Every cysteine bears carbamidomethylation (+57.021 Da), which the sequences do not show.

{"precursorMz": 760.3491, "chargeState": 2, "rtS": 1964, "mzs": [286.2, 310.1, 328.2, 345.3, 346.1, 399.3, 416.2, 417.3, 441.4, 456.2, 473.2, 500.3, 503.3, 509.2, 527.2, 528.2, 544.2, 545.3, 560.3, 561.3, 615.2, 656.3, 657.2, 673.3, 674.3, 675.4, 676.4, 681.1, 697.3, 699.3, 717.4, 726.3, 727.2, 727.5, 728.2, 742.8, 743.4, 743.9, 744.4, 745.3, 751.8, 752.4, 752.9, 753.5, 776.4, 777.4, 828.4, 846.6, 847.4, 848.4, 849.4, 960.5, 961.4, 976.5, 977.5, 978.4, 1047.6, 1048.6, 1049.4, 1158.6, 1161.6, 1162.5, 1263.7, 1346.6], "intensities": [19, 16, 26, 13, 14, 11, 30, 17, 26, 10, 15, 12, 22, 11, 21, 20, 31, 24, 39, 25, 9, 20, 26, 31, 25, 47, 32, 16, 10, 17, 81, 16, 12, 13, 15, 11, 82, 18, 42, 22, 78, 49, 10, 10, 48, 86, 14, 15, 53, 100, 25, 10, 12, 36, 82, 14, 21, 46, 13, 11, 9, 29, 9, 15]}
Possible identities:
#1 AADTNAEATDGSAGLR 99%
Matched intensity: 35% | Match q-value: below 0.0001 | Taxon: Prymnesium parvum | Measured neutral mass: 1518.684 Da
Fragment annotation: 328.2 = y3-17, 345.3 = y3, 399.3 = y4-17, 416.2 = y4, 456.2 = b5-17, 473.2 = b5, 503.3 = y5, 527.2 = b6-17, 544.2 = b6, 560.3 = y6, 656.3 = b7-17, 673.3 = b7, 675.4 = y7, 726.3 = b8-18, 751.8 = parent-18^2, 776.4 = y8, 828.4 = b9-17, 847.4 = y9, 960.5 = b10, 976.5 = y10, 1047.6 = y11, 1161.6 = y12

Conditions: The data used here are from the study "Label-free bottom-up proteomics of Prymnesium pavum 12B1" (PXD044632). Source species: Prymnesium parvum. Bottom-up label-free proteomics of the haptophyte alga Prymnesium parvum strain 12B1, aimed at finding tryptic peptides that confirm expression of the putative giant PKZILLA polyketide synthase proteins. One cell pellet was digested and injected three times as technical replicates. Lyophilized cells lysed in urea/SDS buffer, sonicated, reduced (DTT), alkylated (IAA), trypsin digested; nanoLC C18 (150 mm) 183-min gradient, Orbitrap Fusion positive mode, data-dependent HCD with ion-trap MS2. Experimental condition: strain: 12B1; material: lyophilized cell pellet; extract: tryptic peptides (urea/SDS lysate). The proteins had been digested by trypsin. MS/MS on Orbitrap Fusion, fragmentation by CID. MS2 resolution: low (0.5 m/z tolerance).